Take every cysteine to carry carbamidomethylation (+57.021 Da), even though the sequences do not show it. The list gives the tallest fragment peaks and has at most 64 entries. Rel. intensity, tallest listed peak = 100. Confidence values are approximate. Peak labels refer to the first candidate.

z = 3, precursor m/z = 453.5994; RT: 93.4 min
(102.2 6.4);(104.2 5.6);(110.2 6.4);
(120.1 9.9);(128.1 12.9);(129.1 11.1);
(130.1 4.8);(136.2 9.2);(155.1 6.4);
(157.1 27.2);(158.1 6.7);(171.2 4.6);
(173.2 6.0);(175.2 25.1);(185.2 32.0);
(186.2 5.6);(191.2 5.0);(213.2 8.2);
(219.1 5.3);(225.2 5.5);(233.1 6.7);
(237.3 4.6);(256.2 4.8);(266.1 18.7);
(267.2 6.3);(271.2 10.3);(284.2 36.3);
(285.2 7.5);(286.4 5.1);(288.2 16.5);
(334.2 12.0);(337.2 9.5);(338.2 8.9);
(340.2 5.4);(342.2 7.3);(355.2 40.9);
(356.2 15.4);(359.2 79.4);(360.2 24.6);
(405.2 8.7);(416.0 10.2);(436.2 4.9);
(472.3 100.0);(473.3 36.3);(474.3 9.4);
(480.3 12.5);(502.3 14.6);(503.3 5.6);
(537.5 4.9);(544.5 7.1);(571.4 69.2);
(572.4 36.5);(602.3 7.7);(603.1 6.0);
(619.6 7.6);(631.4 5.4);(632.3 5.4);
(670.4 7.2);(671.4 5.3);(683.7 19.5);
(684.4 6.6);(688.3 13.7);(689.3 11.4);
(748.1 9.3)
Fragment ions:
175.2 → y(1)+ +R
288.2 → y(2)+ +I
359.2 → y(3)+ +A
472.3 → y(4)+ +I
571.4 → y(5)+ +V
670.4 → y(6)+ +V
502.3 → y(9)++ +FEG
157.1 → b(1)+ +(carb)-L
632.3 → b(5)+
271.2 → y(2)-NH3+
342.2 → y(3)-NH3+
120.1 → F immonium
360.2 → y(3)+ isotope
473.3 → y(4)+ isotope
Candidates:
1) (carb)-LQAFEGVVIAIR: 90%
Modified residues: carbamylation on the N-terminus
Error: +3.4 ppm
Share of listed intensity explained: 46%
Order not shown by the fragments: Q2-A3, F4-E5

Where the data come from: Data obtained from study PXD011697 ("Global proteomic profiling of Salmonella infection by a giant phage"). The material is from Salmonella phage SPN3US. Protein cleavage by trypsin. Spectrometer: Orbitrap Fusion Lumos. MS2 resolution: low (0.5 m/z tolerance).